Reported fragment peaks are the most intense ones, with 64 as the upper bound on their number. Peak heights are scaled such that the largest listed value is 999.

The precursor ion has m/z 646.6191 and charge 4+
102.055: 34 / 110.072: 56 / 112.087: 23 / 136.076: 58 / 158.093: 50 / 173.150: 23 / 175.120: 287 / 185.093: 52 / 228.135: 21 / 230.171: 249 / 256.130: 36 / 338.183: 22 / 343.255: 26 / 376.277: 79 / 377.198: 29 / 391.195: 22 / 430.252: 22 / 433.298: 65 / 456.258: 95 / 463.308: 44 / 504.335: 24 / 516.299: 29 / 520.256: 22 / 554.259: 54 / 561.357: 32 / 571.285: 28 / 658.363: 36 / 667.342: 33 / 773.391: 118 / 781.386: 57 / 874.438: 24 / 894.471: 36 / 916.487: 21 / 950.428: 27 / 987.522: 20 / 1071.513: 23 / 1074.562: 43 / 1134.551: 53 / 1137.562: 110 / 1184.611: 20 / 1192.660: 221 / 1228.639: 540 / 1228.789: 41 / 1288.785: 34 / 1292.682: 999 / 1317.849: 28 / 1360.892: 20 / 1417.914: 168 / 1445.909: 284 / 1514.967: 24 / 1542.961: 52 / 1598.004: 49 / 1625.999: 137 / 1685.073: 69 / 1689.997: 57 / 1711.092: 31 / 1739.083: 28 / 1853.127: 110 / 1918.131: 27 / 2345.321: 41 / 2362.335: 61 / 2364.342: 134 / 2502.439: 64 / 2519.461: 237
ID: (+229.16)-TNK(+229.16)K(+229.16)TGQPM(+15.99)INLYTDR
Match probability: 0.99
Runners-up: nothing close
Molecular formula: C104[13C]12H194N27[15N]3O33S
Intensity explained: 32%
Protein: RNA-binding protein FUS (FUS, P35637)
Protein positions: 313-328
Species: Homo sapiens
Neutral mass: 2582.447 Da
Residues whose order the peaks leave open: T1-G6, T14-D15
Peak assignments:
112.087: imm. R-NH3
136.076: imm. Y
158.093: y1-NH3
175.120: y1
230.171: intact tag
391.195: y3
554.259: y4
667.342: y5
781.386: y6
894.471: y7
1074.562: y9-CH4SO
1317.849: b6
1417.914: a7
1445.909: b7
1514.967: a8
1542.961: b8
1625.999: b9-CH4SO
1689.997: b9
1739.083: b10-CH4SO
1853.127: b11-CH4SO

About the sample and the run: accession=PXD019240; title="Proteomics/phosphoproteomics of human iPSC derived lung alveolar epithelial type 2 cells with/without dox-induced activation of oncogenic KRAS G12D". In terms of species, the sample is from Homo sapiens. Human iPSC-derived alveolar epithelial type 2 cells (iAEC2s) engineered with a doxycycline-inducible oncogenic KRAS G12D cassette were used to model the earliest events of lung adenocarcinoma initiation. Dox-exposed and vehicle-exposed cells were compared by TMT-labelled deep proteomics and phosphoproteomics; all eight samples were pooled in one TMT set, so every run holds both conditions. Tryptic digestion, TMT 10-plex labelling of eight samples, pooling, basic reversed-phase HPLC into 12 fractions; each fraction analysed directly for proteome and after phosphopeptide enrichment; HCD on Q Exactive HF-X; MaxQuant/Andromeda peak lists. Conditions of this sample: strain: iPSC line with NKX2-1 GFP and SFTPC tdTomato reporters; material: iPSC-derived alveolar epithelial type 2 cells; genotype: doxycycline-inducible KRAS G12D in AAVS1; extract: whole proteome; tmt mix: doxycycline vs vehicle. Proteolysis was carried out with trypsin. Instrument | Q Exactive HF-X. Fragment m/z values are singly charged equivalents where a charge could be assigned, and as recorded otherwise.